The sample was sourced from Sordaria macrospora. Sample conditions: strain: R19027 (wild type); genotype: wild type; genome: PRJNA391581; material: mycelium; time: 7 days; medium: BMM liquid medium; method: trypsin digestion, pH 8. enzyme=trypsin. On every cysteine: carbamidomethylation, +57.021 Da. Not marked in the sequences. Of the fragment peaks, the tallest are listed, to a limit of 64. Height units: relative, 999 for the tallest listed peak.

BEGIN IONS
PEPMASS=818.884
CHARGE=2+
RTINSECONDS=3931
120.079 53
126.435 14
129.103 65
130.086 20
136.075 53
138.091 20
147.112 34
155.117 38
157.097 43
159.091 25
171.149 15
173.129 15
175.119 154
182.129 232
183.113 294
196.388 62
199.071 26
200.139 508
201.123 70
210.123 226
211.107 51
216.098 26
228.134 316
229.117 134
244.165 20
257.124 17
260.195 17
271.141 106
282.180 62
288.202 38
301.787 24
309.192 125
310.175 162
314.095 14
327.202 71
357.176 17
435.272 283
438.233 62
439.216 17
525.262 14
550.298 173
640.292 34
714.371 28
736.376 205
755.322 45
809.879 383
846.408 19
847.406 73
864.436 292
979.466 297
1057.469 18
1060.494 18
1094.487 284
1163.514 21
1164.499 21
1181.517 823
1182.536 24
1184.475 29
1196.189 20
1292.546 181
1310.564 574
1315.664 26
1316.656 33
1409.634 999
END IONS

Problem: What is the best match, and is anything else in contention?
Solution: QVVESDDQWDFLR - firm

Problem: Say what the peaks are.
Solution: 1409.634 -> y(11); 1181.517 -> y(9); 1310.564 -> y(10); 200.139 -> a(2); 809.879 -> p-H2O^2; 228.134 -> b(2); 979.466 -> y(7); 864.436 -> y(6); 1094.487 -> y(8); 435.272 -> y(3); 210.123 -> b(2)-H2O; 736.376 -> y(5); 1292.546 -> y(10)-H2O; 550.298 -> y(4); 310.175 -> b(3)-NH3; 175.119 -> y(1); 229.117 -> int. VE; 309.192 -> b(3)-H2O; 847.406 -> y(6)-NH3; 327.202 -> b(3); 201.123 -> int. VE-CO; 438.233 -> b(4)-H2O; 120.079 -> imm(F); 211.107 -> b(2)-NH3; 755.322 -> b(7)-H2O; 288.202 -> y(2); 640.292 -> b(6)-H2O; 1184.475 -> b(10)-H2O; 159.091 -> imm(W); 1163.514 -> y(9)-H2O; 1164.499 -> y(9)-NH3; 439.216 -> b(4)-NH3; 525.262 -> b(5)-H2O

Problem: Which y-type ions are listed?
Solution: y1, y2, y3, y4, y5, y6, y7, y8, y9, y10 and y11.